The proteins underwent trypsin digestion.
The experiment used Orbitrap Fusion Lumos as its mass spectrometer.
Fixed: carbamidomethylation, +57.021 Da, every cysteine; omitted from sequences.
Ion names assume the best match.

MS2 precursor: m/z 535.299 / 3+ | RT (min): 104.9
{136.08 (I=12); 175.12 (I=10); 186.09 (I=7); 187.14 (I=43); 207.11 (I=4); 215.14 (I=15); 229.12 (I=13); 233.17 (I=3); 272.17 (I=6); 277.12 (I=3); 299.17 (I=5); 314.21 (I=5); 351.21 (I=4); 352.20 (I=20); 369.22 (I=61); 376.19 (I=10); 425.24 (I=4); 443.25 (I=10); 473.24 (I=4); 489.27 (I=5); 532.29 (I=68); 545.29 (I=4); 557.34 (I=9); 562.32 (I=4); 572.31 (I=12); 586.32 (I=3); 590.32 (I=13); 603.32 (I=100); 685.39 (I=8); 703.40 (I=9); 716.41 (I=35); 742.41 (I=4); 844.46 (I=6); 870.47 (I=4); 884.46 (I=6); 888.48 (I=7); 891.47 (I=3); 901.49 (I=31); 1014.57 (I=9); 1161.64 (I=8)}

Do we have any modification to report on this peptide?
Negative.

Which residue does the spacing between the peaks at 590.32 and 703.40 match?
Here the gap is 113.08, a match for leucine or isoleucine (L/I) with its residue mass of 113.08.

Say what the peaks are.
175.12 (y1), 272.17 (y2), 369.22 (y3), 532.29 (y4), 603.32 (y5), 716.41 (y6), 844.46 (y7), 901.49 (y8), 1014.57 (y9), 1161.64 (y10), 215.14 (b2), 314.21 (b3), 443.25 (b4), 590.32 (b5), 703.40 (b6), 888.48 (b8), 351.21 (y3-H2O), 352.20 (y3-NH3), 884.46 (y8-NH3), 425.24 (b4-H2O), 572.31 (b5-H2O), 685.39 (b6-H2O), 742.41 (b7-H2O), 870.47 (b8-H2O), 187.14 (a2), 562.32 (a5), 186.09 (int(GQ)), 229.12 (int(VE)), 277.12 (int(EF)), 299.17 (int(LGQ)), 376.19 (int(VEF)), 489.27 (int(IVEF)), 136.08 (imm(Y))

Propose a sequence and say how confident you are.
TIVEFLGQIAYPPR (near certain)